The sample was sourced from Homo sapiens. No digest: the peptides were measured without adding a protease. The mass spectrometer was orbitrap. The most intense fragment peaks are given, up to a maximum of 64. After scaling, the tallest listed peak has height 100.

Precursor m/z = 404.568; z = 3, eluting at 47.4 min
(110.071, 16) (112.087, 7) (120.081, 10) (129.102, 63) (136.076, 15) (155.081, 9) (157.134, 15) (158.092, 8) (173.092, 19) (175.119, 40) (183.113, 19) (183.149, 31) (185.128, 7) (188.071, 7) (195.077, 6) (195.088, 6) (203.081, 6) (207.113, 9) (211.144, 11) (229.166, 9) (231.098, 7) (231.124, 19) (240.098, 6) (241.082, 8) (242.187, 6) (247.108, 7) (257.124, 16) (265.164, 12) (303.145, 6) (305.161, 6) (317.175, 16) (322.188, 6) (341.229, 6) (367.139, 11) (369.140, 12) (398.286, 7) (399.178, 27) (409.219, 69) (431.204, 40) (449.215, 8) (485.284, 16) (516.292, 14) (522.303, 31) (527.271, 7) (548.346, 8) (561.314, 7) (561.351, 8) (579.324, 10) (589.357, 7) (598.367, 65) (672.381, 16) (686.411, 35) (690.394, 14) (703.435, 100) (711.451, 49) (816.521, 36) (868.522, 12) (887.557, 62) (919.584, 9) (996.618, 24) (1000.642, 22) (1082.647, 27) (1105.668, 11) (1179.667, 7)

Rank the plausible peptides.
EYRIKISFR 99%

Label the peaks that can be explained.
112.087 -> Imm-R-NH3, 120.081 -> Imm-F, 136.076 -> Imm-Y, 158.092 -> y1-NH3, 175.119 -> y1, 305.161 -> y2-NH3, 322.188 -> y2, 398.286 -> internal RIK, 409.219 -> y3, 431.204 -> b3-H2O, 449.215 -> b3, 522.303 -> y4, 561.351 -> internal YRIK, 672.381 -> b5-H2O, 690.394 -> b5, 919.584 -> y7, 1082.647 -> y8

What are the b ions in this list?
b3 and b5.

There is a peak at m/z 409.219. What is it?
Identity of m/z 409.219: y3 - the last 3 residues (SFR), charge 1+.

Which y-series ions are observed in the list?
y1, y2, y3, y4, y7 and y8.